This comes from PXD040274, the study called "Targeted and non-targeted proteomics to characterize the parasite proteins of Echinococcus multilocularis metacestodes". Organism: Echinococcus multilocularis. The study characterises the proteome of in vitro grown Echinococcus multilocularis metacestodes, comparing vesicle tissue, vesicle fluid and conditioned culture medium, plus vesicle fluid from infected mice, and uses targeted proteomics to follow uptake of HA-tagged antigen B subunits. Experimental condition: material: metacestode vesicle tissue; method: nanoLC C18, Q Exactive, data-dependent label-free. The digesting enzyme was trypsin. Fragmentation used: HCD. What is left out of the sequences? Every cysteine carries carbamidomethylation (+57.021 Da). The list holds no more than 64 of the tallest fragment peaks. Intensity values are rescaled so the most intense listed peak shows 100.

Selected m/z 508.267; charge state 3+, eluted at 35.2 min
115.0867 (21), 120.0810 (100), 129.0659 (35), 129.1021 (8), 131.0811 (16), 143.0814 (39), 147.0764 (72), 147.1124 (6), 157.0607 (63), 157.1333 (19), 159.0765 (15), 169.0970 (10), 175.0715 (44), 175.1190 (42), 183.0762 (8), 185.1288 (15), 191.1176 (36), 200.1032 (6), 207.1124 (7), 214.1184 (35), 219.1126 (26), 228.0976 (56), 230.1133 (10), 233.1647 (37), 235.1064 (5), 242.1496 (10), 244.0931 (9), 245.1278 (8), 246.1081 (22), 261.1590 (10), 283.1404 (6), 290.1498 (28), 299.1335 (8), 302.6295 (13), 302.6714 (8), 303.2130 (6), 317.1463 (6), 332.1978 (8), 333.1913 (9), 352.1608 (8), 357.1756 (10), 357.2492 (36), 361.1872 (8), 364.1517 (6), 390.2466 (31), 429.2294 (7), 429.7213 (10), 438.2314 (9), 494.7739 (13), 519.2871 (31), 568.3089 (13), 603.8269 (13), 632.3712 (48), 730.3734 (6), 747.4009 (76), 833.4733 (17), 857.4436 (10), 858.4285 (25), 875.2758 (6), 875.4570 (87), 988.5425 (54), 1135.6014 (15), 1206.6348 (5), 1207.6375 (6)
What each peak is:
| m/z | ion |
|---|---|
| 175.1190 | y1 +R |
| 303.2130 | y2 +K |
| 390.2466 | y3 +S |
| 519.2871 | y4 +E |
| 632.3712 | y5 +L |
| 747.4009 | y6 +D |
| 875.4570 | y7 +Q |
| 438.2314 | y7++ |
| 988.5425 | y8 +L |
| 494.7739 | y8++ |
| 1135.6014 | y9 +F |
| 568.3089 | y9++ |
| 1206.6348 | y10 +A |
| 603.8269 | y10++ |
| 175.0715 | b2 +SS |
| 246.1081 | b3 +A |
| 317.1463 | b4 +A |
| 730.3734 | y6-NH3 |
| 857.4436 | y7-H2O |
| 858.4285 | y7-NH3 |
| 429.2294 | y7-H2O++ |
| 429.7213 | y7-NH3++ |
| 157.0607 | b2-H2O |
| 228.0976 | b3-H2O |
| 299.1335 | b4-H2O |
| 147.0764 | a2 |
| 115.0867 | internal AA-CO |
| 131.0811 | internal SA-CO |
| 143.0814 | internal AA |
| 159.0765 | internal SA |
| 191.1176 | internal AF-CO |
| 214.1184 | internal AAA |
| 219.1126 | internal AF |
| 230.1133 | internal SAA |
| 233.1647 | internal FL-CO |
| 242.1496 | internal LQ |
| 244.0931 | internal QD |
| 261.1590 | internal FL |
| 290.1498 | internal AAF |
| 332.1978 | internal AFL |
| 357.1756 | internal LQD |
| 361.1872 | internal AAAF |
| 120.0810 | immonium F |
| 1207.6375 | y10 isotope |
Possible sequences:
* SSAAAFLQDLESKR | 99%
PTMs: none
Monoisotopic mass: 1521.7787 Da
Backbone bonds with an ion: 12 of 13
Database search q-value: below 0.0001
Protein's organism: Echinococcus multilocularis
Observed mass: 1521.779 Da
Order taken from the database: none